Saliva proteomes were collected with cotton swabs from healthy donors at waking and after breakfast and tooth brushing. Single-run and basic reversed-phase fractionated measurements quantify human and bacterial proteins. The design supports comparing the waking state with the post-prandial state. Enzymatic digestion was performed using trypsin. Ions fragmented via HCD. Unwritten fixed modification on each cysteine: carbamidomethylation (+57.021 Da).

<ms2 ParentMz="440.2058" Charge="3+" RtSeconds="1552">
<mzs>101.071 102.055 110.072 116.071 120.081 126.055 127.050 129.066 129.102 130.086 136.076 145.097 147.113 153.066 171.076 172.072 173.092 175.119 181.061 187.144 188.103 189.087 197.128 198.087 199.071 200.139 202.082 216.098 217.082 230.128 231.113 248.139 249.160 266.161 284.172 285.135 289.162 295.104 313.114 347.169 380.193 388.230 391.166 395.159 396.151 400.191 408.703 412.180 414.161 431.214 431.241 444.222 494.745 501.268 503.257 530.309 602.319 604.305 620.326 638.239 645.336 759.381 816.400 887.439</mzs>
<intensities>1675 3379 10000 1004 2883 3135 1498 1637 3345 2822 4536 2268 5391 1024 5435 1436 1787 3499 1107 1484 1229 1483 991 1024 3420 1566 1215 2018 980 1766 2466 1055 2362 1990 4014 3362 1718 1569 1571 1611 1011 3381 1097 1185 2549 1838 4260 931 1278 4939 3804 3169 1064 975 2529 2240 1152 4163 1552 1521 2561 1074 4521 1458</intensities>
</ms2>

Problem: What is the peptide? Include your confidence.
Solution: ESNTAGNDVFHK
Probability: 0.99

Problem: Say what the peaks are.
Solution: 110.072 H immonium; 147.113 y1; 816.400 y7; 408.703 y7(2+); 284.172 y2; 431.241 y3; 199.071 b2-18; 102.055 a1; 285.135 internal FH; 129.102 y1-18; 444.222 y8(2+); 120.081 F immonium; 130.086 y1-17; 645.336 y5; 145.097 internal TA-28; 530.309 y4; 216.098 internal NT; 266.161 y2-18; 400.191 y7-17(2+); 173.092 internal TA; 101.071 internal AG-28; 129.066 internal AG; 313.114 b3-18; 189.087 a2; 887.439 y8; 172.072 internal GN; 414.161 b4-18; 188.103 internal NT-28; 202.082 internal SN; 759.381 y6; 494.745 y9(2+); 198.087 internal NT-18; 380.193 y6(2+); 217.082 b2

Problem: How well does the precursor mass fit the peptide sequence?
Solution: Taking 440.2056 as the calculated m/z, the error equals +0.5 ppm.

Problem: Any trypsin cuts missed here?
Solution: Zero missed sites.

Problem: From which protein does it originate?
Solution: Chloride intracellular channel protein 3 (CLIC3, O95833), residues 100 to 111.